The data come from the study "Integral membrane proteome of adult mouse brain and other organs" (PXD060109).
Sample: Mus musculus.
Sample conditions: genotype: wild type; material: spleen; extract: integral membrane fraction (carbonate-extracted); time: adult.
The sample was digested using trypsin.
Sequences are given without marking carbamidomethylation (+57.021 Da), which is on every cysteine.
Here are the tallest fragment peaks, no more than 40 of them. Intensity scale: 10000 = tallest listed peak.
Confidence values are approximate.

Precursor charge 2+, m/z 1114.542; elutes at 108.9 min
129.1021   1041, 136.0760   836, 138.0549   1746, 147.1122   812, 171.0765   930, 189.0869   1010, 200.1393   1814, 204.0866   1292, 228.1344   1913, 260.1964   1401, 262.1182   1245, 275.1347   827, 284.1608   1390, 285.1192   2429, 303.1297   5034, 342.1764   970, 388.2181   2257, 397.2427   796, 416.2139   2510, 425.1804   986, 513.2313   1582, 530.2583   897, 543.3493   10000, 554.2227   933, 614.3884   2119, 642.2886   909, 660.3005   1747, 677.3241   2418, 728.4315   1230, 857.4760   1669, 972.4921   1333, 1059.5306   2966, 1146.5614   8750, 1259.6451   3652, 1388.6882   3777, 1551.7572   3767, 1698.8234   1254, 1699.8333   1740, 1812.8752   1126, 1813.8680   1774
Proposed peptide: STNINFYEISSDENAPSVIK
Match probability: 0.99
Other candidates: none
Modified residues: none | Matched intensity: 95% | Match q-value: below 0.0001 | Residues whose order the peaks leave open: S1-T2, P16-V18
Identified fragments: y(1)-H2O (129.1021) | imm Y (136.0760) | y(1) (147.1122) | b(2)-H2O (171.0765) | b(2) (189.0869) | internal-NI-CO (200.1393) | internal-NI (228.1344) | y(2) (260.1964) | internal-NF (262.1182) | a(3) (275.1347) | internal-PSV (284.1608) | b(3)-H2O (285.1192) | b(3) (303.1297) | internal-NIN (342.1764) | a(4) (388.2181) | internal-PSVI (397.2427) | b(4) (416.2139) | internal-NFY (425.1804) | b(5)-NH3 (513.2313) | b(5) (530.2583) | y(5) (543.3493) | internal-NFYE (554.2227) | y(6) (614.3884) | b(6)-NH3 (660.3005) | b(6) (677.3241) | y(7) (728.4315) | y(8) (857.4760) | y(9) (972.4921) | y(10) (1059.5306) | y(11) (1146.5614) | y(12) (1259.6451) | y(13) (1388.6882) | y(14) (1551.7572) | y(15) (1698.8234) | y(15) M+1 (1699.8333) | y(16) (1812.8752) | y(16) M+1 (1813.8680)